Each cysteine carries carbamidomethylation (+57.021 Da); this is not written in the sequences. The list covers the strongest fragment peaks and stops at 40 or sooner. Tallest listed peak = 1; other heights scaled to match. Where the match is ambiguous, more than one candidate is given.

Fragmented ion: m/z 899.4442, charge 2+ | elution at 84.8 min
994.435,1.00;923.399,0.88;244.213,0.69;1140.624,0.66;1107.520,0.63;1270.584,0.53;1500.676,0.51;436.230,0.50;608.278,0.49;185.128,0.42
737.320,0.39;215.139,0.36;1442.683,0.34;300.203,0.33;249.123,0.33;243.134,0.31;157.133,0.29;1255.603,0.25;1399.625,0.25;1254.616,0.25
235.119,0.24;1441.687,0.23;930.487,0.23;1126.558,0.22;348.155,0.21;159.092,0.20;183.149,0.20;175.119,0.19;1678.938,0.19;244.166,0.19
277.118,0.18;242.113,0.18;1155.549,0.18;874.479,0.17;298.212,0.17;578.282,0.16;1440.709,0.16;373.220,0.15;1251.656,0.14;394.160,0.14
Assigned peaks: 175.12 y1 +R | 436.23 y4 +FGG | 608.28 y6 +GD | 737.32 y7 +E | 923.40 y8 +W | 994.44 y9 +A | 1107.52 y10 +L | 1270.58 y11 +Y | 1399.63 y12 +E | 1500.68 y13 +T | 185.13 b2 +AL | 298.21 b3 +I | 157.13 a2 | 215.14 int. IT | 394.16 int. TEY | 159.09 imm(W)
Rank 1: ALITEYLAWEGDFGGR, probability 99%
Elemental formula: C83H120N20O25
Precursor mass error: +0.3 ppm
Bonds covered: 11 of 15
Protein match: Eukaryotic translation elongation factor 1 gamma, putative (EHI_119540, C4M7Y2)
Position in protein: 132-147
Protein's organism: Entamoeba histolytica
Measured neutral mass: 1796.874 Da
Order not fixed by the main ion series: A1-L2, G11-D12, F13-G15

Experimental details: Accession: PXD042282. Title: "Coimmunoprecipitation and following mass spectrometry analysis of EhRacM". Source organism: Entamoeba histolytica HM-1:IMSS. Protein digestion was performed with trypsin. The peptides were measured on Orbitrap Fusion Lumos.